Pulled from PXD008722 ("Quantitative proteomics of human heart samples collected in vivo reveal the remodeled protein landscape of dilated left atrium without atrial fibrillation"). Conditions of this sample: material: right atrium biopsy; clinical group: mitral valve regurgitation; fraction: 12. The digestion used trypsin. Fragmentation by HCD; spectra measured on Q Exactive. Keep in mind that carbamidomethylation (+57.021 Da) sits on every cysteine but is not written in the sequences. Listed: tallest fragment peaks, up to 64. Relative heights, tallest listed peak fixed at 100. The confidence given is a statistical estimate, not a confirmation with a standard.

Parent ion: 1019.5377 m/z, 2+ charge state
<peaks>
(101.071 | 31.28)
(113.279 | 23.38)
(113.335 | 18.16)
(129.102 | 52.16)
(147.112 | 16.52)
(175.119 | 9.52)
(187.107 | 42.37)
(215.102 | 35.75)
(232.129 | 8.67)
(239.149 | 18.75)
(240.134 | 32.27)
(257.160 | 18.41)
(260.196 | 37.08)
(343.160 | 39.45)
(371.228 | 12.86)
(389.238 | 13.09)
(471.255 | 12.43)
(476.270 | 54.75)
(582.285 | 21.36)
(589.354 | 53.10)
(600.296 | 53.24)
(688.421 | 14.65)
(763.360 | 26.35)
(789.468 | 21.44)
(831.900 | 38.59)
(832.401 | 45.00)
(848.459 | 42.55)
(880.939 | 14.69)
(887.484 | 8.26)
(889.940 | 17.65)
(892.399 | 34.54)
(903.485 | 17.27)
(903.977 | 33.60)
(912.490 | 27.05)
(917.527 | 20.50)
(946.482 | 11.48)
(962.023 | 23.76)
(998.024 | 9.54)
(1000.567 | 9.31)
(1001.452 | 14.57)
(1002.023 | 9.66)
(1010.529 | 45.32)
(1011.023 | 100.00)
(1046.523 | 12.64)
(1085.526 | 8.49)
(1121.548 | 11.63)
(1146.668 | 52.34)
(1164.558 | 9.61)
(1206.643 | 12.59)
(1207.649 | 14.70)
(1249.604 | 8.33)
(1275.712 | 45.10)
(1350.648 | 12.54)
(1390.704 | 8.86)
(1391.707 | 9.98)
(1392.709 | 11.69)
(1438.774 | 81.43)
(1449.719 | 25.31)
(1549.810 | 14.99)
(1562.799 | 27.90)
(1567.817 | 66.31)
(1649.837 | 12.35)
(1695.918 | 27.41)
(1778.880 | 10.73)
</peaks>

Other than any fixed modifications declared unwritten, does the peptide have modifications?
No.

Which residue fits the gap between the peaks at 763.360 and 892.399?
Taking the difference yields 129.039, in agreement with glutamate (E), residue mass 129.043.

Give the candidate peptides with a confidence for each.
#1 DVQKEYEKTQTVLSELK (99%)

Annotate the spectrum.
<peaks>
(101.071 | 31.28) [immonium Q]
(113.279 | 23.38) [?]
(113.335 | 18.16) [?]
(129.102 | 52.16) [y(1)-18]
(147.112 | 16.52) [y(1)]
(175.119 | 9.52) [?]
(187.107 | 42.37) [a(2)]
(215.102 | 35.75) [b(2)]
(232.129 | 8.67) [?]
(239.149 | 18.75) [?]
(240.134 | 32.27) [?]
(257.160 | 18.41) [internal QK]
(260.196 | 37.08) [y(2)]
(343.160 | 39.45) [b(3)]
(371.228 | 12.86) [y(3)-18]
(389.238 | 13.09) [y(3)]
(471.255 | 12.43) [b(4)]
(476.270 | 54.75) [y(4)]
(582.285 | 21.36) [b(5)-18]
(589.354 | 53.10) [y(5)]
(600.296 | 53.24) [b(5)]
(688.421 | 14.65) [y(6)]
(763.360 | 26.35) [b(6)]
(789.468 | 21.44) [y(7)]
(831.900 | 38.59) [?]
(832.401 | 45.00) [?]
(848.459 | 42.55) [y(14)^2]
(880.939 | 14.69) [b(15)-18^2]
(887.484 | 8.26) [?]
(889.940 | 17.65) [b(15)^2]
(892.399 | 34.54) [b(7)]
(903.485 | 17.27) [y(15)-18^2]
(903.977 | 33.60) [y(15)-17^2]
(912.490 | 27.05) [y(15)^2]
(917.527 | 20.50) [y(8)]
(946.482 | 11.48) [b(16)^2]
(962.023 | 23.76) [y(16)^2]
(998.024 | 9.54) [?]
(1000.567 | 9.31) [y(9)-18]
(1001.452 | 14.57) [?]
(1002.023 | 9.66) [?]
(1010.529 | 45.32) [p-18^2]
(1011.023 | 100.00) [p-17^2]
(1046.523 | 12.64) [?]
(1085.526 | 8.49) [?]
(1121.548 | 11.63) [b(9)]
(1146.668 | 52.34) [y(10)]
(1164.558 | 9.61) [?]
(1206.643 | 12.59) [?]
(1207.649 | 14.70) [?]
(1249.604 | 8.33) [b(10)]
(1275.712 | 45.10) [y(11)]
(1350.648 | 12.54) [b(11)]
(1390.704 | 8.86) [?]
(1391.707 | 9.98) [?]
(1392.709 | 11.69) [?]
(1438.774 | 81.43) [y(12)]
(1449.719 | 25.31) [b(12)]
(1549.810 | 14.99) [y(13)-18]
(1562.799 | 27.90) [b(13)]
(1567.817 | 66.31) [y(13)]
(1649.837 | 12.35) [b(14)]
(1695.918 | 27.41) [y(14)]
(1778.880 | 10.73) [b(15)]
</peaks>

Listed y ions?
y1, y2, y3, y4, y5, y6, y7, y8, y10, y11, y12, y13, y14, y15 and y16.

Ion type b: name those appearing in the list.
b2, b3, b4, b5, b6, b7, b9, b10, b11, b12, b13, b14, b15 and b16.

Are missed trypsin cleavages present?
Cleavage did not occur after K4 and K8; the total is 2.

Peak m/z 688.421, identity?
Identity of m/z 688.421: y(6) - the last 6 residues (VLSELK), charge 1+.